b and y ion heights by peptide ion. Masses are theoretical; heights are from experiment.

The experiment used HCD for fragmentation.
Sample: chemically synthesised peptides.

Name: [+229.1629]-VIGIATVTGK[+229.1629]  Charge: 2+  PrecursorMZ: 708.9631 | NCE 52
329.239 = 100 b1
376.276 = 9 y1
433.297 = 13 y2
442.323 = 24 b2
499.344 = 43 b3
534.345 = 10 y3
612.428 = 12 b4
633.413 = 3 y4
683.465 = 8 b5
734.461 = 2 y5
784.513 = 2 b6
805.498 = 1 y6

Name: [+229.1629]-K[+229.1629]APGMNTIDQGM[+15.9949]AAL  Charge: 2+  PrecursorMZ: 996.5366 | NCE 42
132.102 = 4 y1
203.139 = 5 y2
579.839 = 76 b7++
587.428 = 100 b1
636.381 = 18 b8++
658.465 = 49 b2
693.894 = 77 b9++
757.924 = 13 b10++
786.434 = 17 b11++
812.539 = 10 b4
943.580 = 10 b5
1057.623 = 17 b6
1158.671 = 10 b7
1271.755 = 2 b8
1386.781 = 7 b9

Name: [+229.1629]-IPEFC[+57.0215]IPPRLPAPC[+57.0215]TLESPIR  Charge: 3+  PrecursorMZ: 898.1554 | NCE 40
175.119 = 51 y1
343.254 = 100 b1
385.256 = 9 y3
472.288 = 45 y4
569.350 = 14 b3
670.373 = 4 b9++
714.414 = 6 y6
716.418 = 16 b4
810.960 = 6 b12++
815.462 = 6 y7
852.467 = 28 y15++
876.449 = 25 b5
909.009 = 5 y16++
975.493 = 4 y8
989.533 = 21 b6
990.026 = 5 b15++
1062.558 = 14 y18++
1072.546 = 21 y9
1143.583 = 8 y10
1154.605 = 7 b18++
1175.606 = 58 y20++
1240.635 = 42 y11
1353.719 = 14 y12

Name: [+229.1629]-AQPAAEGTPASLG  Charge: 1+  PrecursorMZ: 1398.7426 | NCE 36
189.123 = 1 y2
276.155 = 1 y3
429.266 = 100 b2
444.245 = 12 y5
526.319 = 11 b3
545.293 = 1 y6
597.356 = 41 b4
668.393 = 28 b5
797.435 = 29 b6
854.457 = 25 b7
955.505 = 19 b8
1123.594 = 3 b10
1210.627 = 2 b11

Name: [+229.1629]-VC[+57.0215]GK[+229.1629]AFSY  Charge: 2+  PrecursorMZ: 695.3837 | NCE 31
182.081 = 2 y1
269.113 = 4 y2
329.239 = 50 b1
452.278 = 21 b4++
487.797 = 42 b5++
489.269 = 21 b2
546.291 = 5 b3
561.331 = 78 b6++
604.847 = 72 b7++
844.477 = 8 y5
901.498 = 28 y6
974.586 = 3 b5
1061.529 = 100 y7

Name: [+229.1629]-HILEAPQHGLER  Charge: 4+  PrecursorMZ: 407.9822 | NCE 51
175.119 = 34 y1
184.118 = 8 b1++
240.660 = 1 b2++
297.202 = 1 b3++
304.162 = 5 y2
306.167 = 4 y5++
367.229 = 100 b1
417.246 = 4 y3
454.241 = 1 y8++
474.267 = 27 y4
480.313 = 27 b2
593.397 = 5 b3
611.326 = 10 y5
722.440 = 2 b4
739.385 = 2 y6
836.437 = 1 y7

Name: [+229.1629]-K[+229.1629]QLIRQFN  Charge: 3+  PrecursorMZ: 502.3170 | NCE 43
133.061 = 33 y1
280.129 = 6 y2
294.218 = 21 b1++
358.247 = 67 b2++
414.789 = 100 b3++
471.331 = 53 b4++
549.382 = 26 b5++
564.289 = 2 y4
587.428 = 4 b1
677.373 = 4 y5
790.457 = 3 y6
828.571 = 2 b3
918.516 = 5 y7
941.655 = 3 b4

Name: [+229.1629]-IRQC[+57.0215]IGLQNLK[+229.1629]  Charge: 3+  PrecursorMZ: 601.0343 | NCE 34
250.181 = 6 b2++
314.211 = 12 b3++
343.254 = 13 b1
366.234 = 7 y4++
376.276 = 100 y1
394.226 = 18 b4++
450.768 = 10 b5++
479.279 = 42 b6++
489.360 = 54 y2
499.355 = 9 b2
535.821 = 36 b7++
599.850 = 56 b8++
603.403 = 88 y3
656.872 = 43 b9++
713.414 = 14 b10++
729.924 = 8 y10++
731.461 = 40 y4
844.545 = 5 y5
901.567 = 21 y6
957.550 = 9 b6
1070.634 = 10 b7
1198.693 = 5 b8

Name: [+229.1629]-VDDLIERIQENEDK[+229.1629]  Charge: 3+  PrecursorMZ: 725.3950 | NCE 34
329.239 = 21 b1
376.276 = 100 y1
444.266 = 42 b2
491.303 = 21 y2
535.806 = 21 b7++
559.292 = 84 b3
620.345 = 11 y3
630.841 = 32 y8++
656.377 = 11 b9++
672.377 = 26 b4
720.898 = 21 b10++
734.388 = 32 y4
751.904 = 5 y10++
785.461 = 26 b5
808.446 = 74 y11++
863.431 = 11 y5
865.960 = 26 y12++
899.955 = 47 b13++
914.503 = 11 b6
923.473 = 16 y13++
991.489 = 11 y6

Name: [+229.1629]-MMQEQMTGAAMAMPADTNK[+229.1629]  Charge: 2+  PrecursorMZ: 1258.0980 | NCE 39
361.211 = 48 b1
376.276 = 37 y1
490.319 = 17 y2
492.251 = 38 b2
591.366 = 69 y3
620.310 = 36 b3
706.393 = 15 y4
749.352 = 44 b4
874.483 = 100 y6
877.411 = 56 b5
1005.524 = 17 y7
1008.451 = 24 b6
1076.561 = 11 y8
1166.521 = 22 b8
1207.601 = 11 y9
1237.558 = 25 b9
1278.638 = 12 y10
1308.595 = 21 b10
1406.697 = 7 y12
1439.635 = 20 b11
1510.672 = 10 b12

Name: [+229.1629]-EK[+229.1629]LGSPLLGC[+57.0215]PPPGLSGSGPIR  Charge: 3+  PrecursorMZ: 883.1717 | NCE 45
175.119 = 40 y1
265.158 = 2 y5++
288.203 = 2 y2
337.185 = 6 y7++
358.739 = 12 b2++
359.213 = 10 b1
385.256 = 7 y3
442.277 = 13 y4
443.792 = 36 b4++
470.764 = 16 y10++
487.308 = 99 b5++
519.291 = 28 y11++
529.309 = 8 y5
535.834 = 27 b6++
586.331 = 17 y6
592.376 = 78 b7++
648.918 = 16 b8++
673.363 = 39 y7
677.429 = 13 b9++
716.471 = 34 b2
757.444 = 2 b10++
786.447 = 15 y8
829.555 = 18 b3
843.468 = 48 y9
881.469 = 11 y18++
886.576 = 27 b4
940.521 = 100 y10
973.608 = 38 b5
1037.574 = 62 y11
1070.661 = 2 b6
1134.627 = 51 y12
1183.745 = 14 b7
1294.657 = 4 y13
1296.829 = 4 b8
1351.679 = 14 y14
1464.763 = 3 y15

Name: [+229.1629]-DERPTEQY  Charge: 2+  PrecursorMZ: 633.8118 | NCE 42
182.081 = 21 y1
310.140 = 17 y2
345.197 = 67 b1
414.724 = 3 b5++
474.240 = 35 b2
479.246 = 20 b6++
543.275 = 12 b7++
630.341 = 15 b3
637.283 = 19 y5
793.384 = 30 y6
828.441 = 2 b5
922.427 = 100 y7
957.484 = 8 b6

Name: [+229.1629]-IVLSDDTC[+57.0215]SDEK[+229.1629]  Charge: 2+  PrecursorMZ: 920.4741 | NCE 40
343.254 = 100 b1
376.276 = 33 y1
442.323 = 74 b2
505.318 = 53 y2
555.407 = 27 b3
620.345 = 8 y3
642.439 = 6 b4
707.377 = 10 y4
757.466 = 17 b5
867.408 = 6 y5
872.493 = 16 b6
968.456 = 10 y6
1083.483 = 6 y7
1198.510 = 3 y8
1285.542 = 5 y9
1335.630 = 3 b10
1398.626 = 3 y10

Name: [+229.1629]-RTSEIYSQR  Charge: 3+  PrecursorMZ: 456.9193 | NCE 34
175.119 = 98 y1
193.639 = 10 b1++
195.608 = 5 y3++
244.163 = 13 b2++
277.140 = 9 y4++
303.178 = 8 y2
352.200 = 89 b4++
390.210 = 61 y3
408.742 = 34 b5++
490.274 = 41 b6++
533.790 = 38 b7++
553.273 = 100 y4
597.819 = 26 b8++
666.357 = 37 y5
703.394 = 12 b4
795.400 = 9 y6
816.478 = 13 b5
882.432 = 16 y7